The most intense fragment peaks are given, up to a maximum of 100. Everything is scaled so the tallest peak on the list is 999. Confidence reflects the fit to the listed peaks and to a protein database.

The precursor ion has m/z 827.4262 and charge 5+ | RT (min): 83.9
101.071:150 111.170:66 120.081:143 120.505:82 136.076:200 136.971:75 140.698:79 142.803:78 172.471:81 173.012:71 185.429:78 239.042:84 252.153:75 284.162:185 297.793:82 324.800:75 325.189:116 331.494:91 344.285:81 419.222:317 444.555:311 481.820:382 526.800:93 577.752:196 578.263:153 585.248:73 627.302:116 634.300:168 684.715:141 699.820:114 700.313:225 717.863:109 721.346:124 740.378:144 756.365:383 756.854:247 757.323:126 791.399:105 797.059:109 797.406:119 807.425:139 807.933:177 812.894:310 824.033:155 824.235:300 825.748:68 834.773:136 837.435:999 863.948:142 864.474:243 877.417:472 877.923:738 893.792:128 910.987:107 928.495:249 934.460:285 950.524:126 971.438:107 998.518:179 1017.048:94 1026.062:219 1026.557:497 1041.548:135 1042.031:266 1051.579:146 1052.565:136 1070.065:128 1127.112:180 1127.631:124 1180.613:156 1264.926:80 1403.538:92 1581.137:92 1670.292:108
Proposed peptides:
1) SPTHLNHDHDIMLLELQSPVQLTGYIQ(+0.98)TLPLSHNNR: 0.85
2) anything else: 0.15
Modifications: deamidation on Q27
Formula: C181H286N52O57S
Calculated mass: 4132.0800 Da
Intensity explained: 53%
Taxon: Homo sapiens
Observed mass: 4132.095 Da
Explained peaks:
| m/z | ion |
|---|---|
| 627.302 | y5 |
| 740.378 | y6 |
| 837.435 | y7 |
| 419.222 | y7 2+ |
| 950.524 | y8 |
| 1051.579 | y9 |
| 1180.613 | y10 |
| 807.933 | y14 2+ |
| 864.474 | y15 2+ |
| 928.495 | y16 2+ |
| 1026.557 | y18 2+ |
| 684.715 | y18 3+ |
| 1070.065 | y19 2+ |
| 577.752 | b10 2+ |
| 634.300 | b11 2+ |
| 699.820 | b12 2+ |
| 756.365 | b13 2+ |
| 812.894 | b14 2+ |
| 877.417 | b15 2+ |
| 824.033 | precursor-NH3 5+ |
| 284.162 | internal-SPV |
| 325.189 | internal-PVQ |
| 101.071 | immonium Q |
| 136.076 | immonium Y |
| 824.235 | precursor-NH3 5+ isotope |
| 877.923 | b15 2+ isotope |

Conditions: Origin (species): Homo sapiens. The peptides come from proteins digested with trypsin. Peptide fragmentation: HCD.